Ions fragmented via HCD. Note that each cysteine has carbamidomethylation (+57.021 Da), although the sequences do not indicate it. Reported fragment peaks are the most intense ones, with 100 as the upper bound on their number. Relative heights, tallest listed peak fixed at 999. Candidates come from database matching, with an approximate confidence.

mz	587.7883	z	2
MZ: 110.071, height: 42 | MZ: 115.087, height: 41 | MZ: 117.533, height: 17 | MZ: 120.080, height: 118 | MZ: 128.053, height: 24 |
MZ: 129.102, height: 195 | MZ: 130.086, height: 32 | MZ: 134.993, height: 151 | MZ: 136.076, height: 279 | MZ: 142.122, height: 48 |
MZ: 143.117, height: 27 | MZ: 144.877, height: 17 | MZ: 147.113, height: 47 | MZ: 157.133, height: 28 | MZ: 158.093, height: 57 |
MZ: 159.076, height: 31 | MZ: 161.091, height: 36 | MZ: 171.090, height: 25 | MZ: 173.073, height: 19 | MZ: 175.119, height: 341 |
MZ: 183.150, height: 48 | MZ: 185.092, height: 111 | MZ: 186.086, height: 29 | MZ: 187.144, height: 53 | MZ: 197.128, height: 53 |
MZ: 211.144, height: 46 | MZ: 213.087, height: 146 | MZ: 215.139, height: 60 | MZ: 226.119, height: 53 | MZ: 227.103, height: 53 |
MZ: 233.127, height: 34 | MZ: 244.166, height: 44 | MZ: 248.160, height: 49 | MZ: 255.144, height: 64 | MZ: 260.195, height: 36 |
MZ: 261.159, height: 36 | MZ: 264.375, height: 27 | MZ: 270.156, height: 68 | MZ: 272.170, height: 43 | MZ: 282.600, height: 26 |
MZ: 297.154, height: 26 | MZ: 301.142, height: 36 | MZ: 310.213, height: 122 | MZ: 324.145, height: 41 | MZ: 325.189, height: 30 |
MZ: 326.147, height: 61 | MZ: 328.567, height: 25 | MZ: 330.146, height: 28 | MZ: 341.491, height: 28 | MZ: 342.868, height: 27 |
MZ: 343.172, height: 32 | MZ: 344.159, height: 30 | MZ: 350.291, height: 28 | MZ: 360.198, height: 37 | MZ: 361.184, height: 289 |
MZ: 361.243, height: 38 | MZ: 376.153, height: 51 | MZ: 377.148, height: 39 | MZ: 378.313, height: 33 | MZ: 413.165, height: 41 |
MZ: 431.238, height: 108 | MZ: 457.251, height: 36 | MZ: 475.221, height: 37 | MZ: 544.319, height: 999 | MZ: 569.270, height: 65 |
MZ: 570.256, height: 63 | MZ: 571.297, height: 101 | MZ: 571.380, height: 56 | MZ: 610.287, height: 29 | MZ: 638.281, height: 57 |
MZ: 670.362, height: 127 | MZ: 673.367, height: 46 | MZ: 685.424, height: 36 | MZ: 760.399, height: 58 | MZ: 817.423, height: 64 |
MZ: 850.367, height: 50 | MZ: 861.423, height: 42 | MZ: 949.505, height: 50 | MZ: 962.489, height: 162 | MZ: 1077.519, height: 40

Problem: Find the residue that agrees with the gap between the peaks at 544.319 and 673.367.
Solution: The gap is 129.048, which matches glutamate (E), residue mass 129.043.

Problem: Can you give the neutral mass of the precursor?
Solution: The neutral mass is 1173.562 Da, from (m/z − 1.00728) × 2.

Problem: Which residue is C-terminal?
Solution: R, arginine.

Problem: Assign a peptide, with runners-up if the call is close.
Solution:
  PDTTSELAGQR (99%)

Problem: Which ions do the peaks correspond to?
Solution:
544.319	y5
175.119	y1
962.489	y9
213.087	b2
185.092	a2
431.238	y4
760.399	y7
158.093	y1-NH3
673.367	y6
1077.519	y10
360.198	y3
343.172	y3-NH3

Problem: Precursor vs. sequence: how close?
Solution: The theoretical m/z is 587.7886, which gives an error of -0.5 ppm.

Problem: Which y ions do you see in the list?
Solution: y1, y3, y4, y5, y6, y7, y9 and y10.

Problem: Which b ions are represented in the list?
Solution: b2.